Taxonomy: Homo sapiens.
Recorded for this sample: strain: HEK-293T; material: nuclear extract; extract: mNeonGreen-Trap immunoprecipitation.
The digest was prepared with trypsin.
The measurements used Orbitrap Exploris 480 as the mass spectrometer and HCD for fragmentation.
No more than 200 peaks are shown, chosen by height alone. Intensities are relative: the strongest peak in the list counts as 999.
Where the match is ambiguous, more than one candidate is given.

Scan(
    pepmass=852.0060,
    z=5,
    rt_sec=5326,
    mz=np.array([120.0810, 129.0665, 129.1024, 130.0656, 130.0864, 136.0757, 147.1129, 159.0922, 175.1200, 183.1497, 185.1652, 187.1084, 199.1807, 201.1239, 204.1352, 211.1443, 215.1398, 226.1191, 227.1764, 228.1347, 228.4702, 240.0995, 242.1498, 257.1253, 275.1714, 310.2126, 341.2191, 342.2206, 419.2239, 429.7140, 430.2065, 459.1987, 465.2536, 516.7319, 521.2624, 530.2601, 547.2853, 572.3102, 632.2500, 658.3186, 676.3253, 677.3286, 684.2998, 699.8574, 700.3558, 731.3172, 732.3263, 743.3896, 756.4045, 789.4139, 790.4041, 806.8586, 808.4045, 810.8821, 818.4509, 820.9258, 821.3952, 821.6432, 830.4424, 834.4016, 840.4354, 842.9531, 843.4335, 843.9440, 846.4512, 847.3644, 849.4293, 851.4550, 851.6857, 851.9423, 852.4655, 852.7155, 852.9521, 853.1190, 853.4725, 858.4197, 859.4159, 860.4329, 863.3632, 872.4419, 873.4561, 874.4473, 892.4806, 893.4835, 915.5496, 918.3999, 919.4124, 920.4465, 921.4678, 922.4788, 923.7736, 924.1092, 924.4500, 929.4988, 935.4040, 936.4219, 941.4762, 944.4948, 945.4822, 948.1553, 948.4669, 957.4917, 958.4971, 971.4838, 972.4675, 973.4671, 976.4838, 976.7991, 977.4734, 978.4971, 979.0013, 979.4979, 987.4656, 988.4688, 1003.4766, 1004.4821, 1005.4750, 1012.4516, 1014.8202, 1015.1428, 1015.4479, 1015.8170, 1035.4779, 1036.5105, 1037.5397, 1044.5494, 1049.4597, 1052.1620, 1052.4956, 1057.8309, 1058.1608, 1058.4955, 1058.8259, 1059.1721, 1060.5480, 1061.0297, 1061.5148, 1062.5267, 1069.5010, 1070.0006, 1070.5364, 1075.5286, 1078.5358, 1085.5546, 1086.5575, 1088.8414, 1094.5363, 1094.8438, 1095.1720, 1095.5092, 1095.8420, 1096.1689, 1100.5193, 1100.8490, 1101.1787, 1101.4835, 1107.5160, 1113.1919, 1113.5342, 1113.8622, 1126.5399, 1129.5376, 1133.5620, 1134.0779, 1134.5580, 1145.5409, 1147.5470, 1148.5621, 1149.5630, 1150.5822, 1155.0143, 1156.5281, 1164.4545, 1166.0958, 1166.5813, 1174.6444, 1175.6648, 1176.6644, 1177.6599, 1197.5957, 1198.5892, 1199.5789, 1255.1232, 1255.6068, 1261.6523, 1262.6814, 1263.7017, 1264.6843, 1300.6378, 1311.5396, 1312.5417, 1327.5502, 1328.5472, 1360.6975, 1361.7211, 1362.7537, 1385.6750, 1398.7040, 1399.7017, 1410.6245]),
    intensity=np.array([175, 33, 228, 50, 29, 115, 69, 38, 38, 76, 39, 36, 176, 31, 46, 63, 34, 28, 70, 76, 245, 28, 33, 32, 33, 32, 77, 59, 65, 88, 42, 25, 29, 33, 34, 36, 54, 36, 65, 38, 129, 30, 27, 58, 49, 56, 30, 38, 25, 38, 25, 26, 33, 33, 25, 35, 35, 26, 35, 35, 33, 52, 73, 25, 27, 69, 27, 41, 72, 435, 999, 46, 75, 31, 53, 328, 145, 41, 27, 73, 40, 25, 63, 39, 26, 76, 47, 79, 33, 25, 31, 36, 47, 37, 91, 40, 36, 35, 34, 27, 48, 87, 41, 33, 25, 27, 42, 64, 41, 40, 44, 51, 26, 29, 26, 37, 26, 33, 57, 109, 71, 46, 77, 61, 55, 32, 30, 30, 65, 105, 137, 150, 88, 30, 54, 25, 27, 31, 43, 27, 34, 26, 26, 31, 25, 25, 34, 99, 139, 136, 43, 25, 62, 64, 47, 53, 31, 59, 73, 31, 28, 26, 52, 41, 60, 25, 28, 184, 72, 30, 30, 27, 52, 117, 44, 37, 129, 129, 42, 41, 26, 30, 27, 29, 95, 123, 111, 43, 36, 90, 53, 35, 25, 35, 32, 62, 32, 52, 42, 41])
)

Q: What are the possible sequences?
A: LIKDDASDVQEDSAMEDKFYSLDELHILDMIEQGSAGK
Estimated confidence: secure, 99%

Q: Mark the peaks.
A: 858.4197: b8, 129.1024: y1-18, 1148.5621: y11, 199.1807: a2, 120.0810: imm. F, 1058.4955: y28^3 13C2, 859.4159: b8 13C, 1058.1608: y28^3 13C, 676.3253: y7, 136.0757: imm. Y, 1057.8309: y28^3, 1261.6523: y12, 429.7140: b8^2, 1058.8259: y28^3 13C3, 957.4917: b9, 920.4465: y9, 1035.4779: y10, 1149.5630: y11 13C, 227.1764: b2, 147.1129: y1, 419.2239: y5, 1100.8490: y29^3 13C, 1100.5193: y29^3, 699.8574: y13^2, 1014.8202: y27^3, 547.2853: y6, 1133.5620: y20^2, 1398.7040: y13, 979.4979: y18^2 13C2, 700.3558: y13^2 13C, 1101.1787: y29^3 13C2, 924.4500: y24^3 13C2, 204.1352: y2, 979.0013: y18^2 13C, 1069.5010: b19^2, 1399.7017: y13 13C, 976.4838: y26^3, 1197.5957: y21^2, 958.4971: b9 13C, 978.4971: y18^2, 658.3186: y7-18, 743.3896: b7, 789.4139: y8, 929.4988: a9, 530.2601: y6-17, 924.1092: y24^3 13C, 187.1084: y2-17, 834.4016: b22^3, 820.9258: y15^2, 275.1714: y3, 923.7736: y24^3, 1085.5546: b10, 677.3286: y7 13C, 130.0864: y1-17, 1255.1232: y22^2, 1156.5281: b30^3, 1070.0006: b19^2 13C, 1086.5575: b10 13C, 756.4045: y14^2
Further peaks fit a co-eluting peptide: GAQAM[Oxidation]QFGQPLVFDMAYENYMK/3 at m/z 852.39, with 129.0665: b2, 257.1253: b3, 684.2998: y5, 847.3644: y6, 918.3999: y7, 935.4040: b9, 1145.5409: b11, 1311.5396: y10